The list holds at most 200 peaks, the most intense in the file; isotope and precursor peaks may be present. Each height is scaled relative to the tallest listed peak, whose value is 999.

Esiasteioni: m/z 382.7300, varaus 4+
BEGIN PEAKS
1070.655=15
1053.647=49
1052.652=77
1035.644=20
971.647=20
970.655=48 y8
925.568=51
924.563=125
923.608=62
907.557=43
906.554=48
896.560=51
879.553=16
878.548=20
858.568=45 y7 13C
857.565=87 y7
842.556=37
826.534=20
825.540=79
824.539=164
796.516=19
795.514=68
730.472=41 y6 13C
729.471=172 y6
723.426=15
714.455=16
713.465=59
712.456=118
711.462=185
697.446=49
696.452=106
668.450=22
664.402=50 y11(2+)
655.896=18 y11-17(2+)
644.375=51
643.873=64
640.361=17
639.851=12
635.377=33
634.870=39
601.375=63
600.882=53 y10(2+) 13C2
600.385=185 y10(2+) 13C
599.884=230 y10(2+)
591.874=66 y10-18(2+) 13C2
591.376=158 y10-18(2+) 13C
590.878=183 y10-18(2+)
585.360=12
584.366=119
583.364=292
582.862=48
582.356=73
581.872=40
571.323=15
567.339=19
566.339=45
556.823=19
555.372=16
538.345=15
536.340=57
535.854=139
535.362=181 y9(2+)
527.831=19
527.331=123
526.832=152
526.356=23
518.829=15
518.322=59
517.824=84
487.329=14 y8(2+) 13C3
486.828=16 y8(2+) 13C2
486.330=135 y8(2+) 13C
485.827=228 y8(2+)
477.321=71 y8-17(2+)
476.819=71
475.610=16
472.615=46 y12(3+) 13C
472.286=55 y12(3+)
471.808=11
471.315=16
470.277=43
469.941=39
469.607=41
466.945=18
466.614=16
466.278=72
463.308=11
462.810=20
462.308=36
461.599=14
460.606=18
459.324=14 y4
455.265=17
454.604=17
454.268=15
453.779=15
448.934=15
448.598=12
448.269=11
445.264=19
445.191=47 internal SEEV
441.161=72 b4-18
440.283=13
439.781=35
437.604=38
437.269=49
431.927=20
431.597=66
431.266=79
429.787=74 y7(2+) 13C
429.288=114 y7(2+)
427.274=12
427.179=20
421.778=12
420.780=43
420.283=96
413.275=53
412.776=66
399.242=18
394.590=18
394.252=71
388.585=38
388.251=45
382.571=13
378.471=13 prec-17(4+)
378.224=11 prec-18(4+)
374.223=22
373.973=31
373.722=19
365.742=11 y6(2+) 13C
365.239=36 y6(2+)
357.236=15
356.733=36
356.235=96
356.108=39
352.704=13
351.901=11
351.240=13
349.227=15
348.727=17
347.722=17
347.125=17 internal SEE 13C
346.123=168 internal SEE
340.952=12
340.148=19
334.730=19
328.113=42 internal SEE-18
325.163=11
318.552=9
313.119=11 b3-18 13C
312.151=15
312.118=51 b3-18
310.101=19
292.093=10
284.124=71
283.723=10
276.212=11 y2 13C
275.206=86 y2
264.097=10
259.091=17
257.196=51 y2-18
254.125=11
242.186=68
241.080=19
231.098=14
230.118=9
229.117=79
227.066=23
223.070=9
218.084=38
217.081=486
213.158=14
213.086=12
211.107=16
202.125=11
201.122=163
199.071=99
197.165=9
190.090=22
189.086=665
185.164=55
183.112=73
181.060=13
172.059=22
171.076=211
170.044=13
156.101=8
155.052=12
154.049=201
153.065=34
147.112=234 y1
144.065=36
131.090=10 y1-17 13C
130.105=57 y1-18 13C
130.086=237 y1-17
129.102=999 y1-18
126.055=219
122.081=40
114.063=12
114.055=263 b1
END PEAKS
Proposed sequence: (ac)-ASEEVLKNRAIKK
Confidence: high
Molecular formula: C66H118N20O21 | Precursor mass error: +8.4 ppm | Explained intensity: 37% | Cleavages seen: 10 of 12 | Protein match: Nuclear pore complex protein Nup50 (NUP50, Q9UKX7) | Protein positions: 30-42 | Precursor neutral mass: 1526.891 Da

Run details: Taxon: Homo sapiens. Spectra were acquired by HCD fragmentation.